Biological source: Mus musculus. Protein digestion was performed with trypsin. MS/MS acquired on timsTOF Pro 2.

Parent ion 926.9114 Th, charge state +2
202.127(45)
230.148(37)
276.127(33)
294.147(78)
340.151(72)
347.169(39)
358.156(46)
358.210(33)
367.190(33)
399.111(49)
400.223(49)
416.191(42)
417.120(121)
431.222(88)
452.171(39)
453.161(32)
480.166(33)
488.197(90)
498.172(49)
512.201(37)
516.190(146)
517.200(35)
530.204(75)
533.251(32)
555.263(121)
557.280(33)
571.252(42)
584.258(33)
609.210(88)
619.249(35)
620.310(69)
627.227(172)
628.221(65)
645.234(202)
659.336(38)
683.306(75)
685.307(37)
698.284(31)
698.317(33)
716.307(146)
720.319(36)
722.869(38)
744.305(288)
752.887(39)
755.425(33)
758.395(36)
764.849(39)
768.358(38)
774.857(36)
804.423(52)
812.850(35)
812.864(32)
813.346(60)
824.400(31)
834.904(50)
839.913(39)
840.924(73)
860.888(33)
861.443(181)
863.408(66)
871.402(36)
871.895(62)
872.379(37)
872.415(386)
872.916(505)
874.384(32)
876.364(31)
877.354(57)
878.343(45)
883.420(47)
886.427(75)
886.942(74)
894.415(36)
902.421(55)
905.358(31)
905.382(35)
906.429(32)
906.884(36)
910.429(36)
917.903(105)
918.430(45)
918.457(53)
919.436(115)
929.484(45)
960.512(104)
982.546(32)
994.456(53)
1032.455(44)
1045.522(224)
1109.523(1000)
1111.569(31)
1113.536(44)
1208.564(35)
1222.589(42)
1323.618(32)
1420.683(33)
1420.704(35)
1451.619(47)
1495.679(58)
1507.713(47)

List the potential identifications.
EVEGDDVPESIM(+15.99)LEM(+15.99)K
Confidence: 99%
Alternative assignments: none close

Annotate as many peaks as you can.
230.148 is y2-CH4SO | 294.147 is y2 | 340.151 is b3-H2O | 358.156 is b3 | 512.201 is b5-H2O | 530.204 is b5 | 555.263 is y9^2 | 627.227 is b6-H2O | 645.234 is b6 | 683.306 is y5 | 716.307 is a7 | 744.305 is b7 | 812.864 is y14^2 | 883.420 is y7 | 917.903 is precursor-H2O^2 | 994.456 is y8-H2O | 1045.522 is y9-CH4SO | 1109.523 is y9 | 1323.618 is y11 | 1495.679 is y13